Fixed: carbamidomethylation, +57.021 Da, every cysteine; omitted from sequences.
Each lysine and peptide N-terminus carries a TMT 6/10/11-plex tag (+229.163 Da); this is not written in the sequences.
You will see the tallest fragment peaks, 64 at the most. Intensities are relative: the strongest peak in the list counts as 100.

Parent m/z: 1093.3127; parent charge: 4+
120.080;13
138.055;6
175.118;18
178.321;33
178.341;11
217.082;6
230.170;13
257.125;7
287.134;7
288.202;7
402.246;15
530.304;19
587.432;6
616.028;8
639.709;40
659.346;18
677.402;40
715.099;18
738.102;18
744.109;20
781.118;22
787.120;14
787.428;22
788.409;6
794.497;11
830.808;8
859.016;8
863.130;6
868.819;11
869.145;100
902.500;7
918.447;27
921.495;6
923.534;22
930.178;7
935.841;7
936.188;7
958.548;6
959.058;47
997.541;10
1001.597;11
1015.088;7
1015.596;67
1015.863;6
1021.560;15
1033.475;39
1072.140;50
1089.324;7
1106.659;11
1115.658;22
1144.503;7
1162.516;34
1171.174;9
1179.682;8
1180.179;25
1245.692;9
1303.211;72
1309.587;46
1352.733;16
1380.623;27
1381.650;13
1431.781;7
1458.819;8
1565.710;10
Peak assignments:
m/z 120.080: imm F
m/z 175.118: y1+
m/z 217.082: int(SE)
m/z 230.170: intact tag
m/z 257.125: int(GQA)
m/z 287.134: int(TGQ)
m/z 288.202: y2+
m/z 402.246: y3+
m/z 530.304: y4+
m/z 587.432: b1+
m/z 616.028: b10+++
m/z 639.709: b11+++
m/z 659.346: y5+
m/z 677.402: b12+++
m/z 715.099: b13+++
m/z 744.109: b14+++
m/z 787.120: b15+++
m/z 794.497: b8++
m/z 830.808: b16+++
m/z 859.016: b9++
m/z 869.145: b17+++
m/z 918.447: y7+
m/z 923.534: b10++
m/z 935.841: b19+++
m/z 959.058: b11++
m/z 997.541: b21+++
m/z 1015.596: b12++
m/z 1033.475: y8+
m/z 1072.140: b13++
m/z 1106.659: b14-H2O++
m/z 1115.658: b14++
m/z 1144.503: y9-H2O+
m/z 1162.516: y9+
m/z 1171.174: b15-H2O++
m/z 1180.179: b15++
m/z 1245.692: b16++
m/z 1303.211: b17++
m/z 1309.587: y10+
m/z 1352.733: b18++
m/z 1380.623: y11+
m/z 1431.781: b20++
m/z 1565.710: y13+
Best match: KLAMAKQEEEALLSEMDVTGQAFEDMQEQNIR
Conf.: secure, 99%
Monoisotopic mass: 4369.2212 Da | Precursor mass error: +0.1 ppm | Cleavages seen: 24 of 31 | Protein match: E3 ubiquitin-protein ligase BRE1A (RNF20, Q5VTR2) | Protein positions: 717-748 | Protein's organism: Homo sapiens | Order not fixed by the main ion series: L2-E8, M26-Q27

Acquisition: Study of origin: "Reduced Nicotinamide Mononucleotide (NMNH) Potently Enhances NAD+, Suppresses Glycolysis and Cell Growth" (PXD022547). The specimen is from Homo sapiens. Experimental condition: material: cultured cells. The digestion used trypsin. Precursors were fragmented using HCD; instrument: Orbitrap Fusion Lumos.